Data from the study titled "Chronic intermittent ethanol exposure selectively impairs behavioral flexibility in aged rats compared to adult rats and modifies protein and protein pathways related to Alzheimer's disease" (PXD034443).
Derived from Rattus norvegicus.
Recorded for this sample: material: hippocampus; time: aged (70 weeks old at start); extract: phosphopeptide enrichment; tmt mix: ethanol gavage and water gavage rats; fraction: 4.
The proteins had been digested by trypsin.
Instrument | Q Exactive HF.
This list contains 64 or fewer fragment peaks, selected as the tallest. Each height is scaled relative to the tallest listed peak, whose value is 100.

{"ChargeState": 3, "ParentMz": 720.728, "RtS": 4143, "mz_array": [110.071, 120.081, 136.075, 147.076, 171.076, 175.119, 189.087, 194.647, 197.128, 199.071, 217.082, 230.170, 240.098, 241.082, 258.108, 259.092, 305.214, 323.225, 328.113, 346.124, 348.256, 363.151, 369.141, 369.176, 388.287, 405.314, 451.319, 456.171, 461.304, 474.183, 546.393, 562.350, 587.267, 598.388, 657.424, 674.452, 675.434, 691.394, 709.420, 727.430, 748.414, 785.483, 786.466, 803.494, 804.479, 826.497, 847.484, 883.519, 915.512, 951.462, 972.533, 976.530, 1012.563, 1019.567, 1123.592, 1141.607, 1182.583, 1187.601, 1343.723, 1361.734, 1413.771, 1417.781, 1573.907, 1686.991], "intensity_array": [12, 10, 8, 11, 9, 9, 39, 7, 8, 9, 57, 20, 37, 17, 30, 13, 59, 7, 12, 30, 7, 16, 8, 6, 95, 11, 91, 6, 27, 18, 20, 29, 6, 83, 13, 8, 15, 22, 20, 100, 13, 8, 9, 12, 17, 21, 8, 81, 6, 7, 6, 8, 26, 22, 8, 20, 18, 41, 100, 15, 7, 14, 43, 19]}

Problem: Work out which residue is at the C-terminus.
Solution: Lysine (K)

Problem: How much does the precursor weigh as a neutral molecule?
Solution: Subtract 1.00728 from the m/z and multiply the result by 3: 2159.162 Da.

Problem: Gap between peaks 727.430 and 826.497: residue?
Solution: It works out to 99.067, which fits valine (V) (residue mass 99.068).

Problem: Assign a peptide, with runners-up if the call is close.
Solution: SEEQLK(+304.21)EEGVEFK(+304.21)
How sure: 0.99

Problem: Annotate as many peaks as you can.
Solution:
m/z 451.32: y1
m/z 598.39: y2
m/z 727.43: y3
m/z 826.50: y4
m/z 883.52: y5
m/z 1012.56: y6
m/z 1141.61: y7
m/z 1573.91: y8
m/z 1686.99: y9
m/z 217.08: b2
m/z 346.12: b3
m/z 474.18: b4
m/z 587.27: b5
m/z 1019.57: b6
m/z 709.42: y3-18
m/z 1123.59: y7-18
m/z 199.07: b2-18
m/z 328.11: b3-18
m/z 456.17: b4-18
m/z 189.09: a2
m/z 240.10: int EQ-18
m/z 241.08: int EE-18
m/z 258.11: int EQ
m/z 259.09: int EE
m/z 546.39: int LK(+304.21)
m/z 562.35: int K(+304.21)E
m/z 657.42: int LK(+304.21)E-18
m/z 674.45: int QLK(+304.21)
m/z 675.43: int LK(+304.21)E
m/z 691.39: int K(+304.21)EE
m/z 748.41: int K(+304.21)EEG
m/z 803.49: int EQLK(+304.21)
m/z 804.48: int LK(+304.21)EE
m/z 120.08: Imm-F
m/z 305.21: intact tag

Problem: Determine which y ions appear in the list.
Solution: y1, y2, y3, y4, y5, y6, y7, y8 and y9.

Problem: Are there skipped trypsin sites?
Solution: The enzyme failed to cut after K6, giving a count of 1.

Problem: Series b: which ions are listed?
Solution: b2, b3, b4, b5 and b6.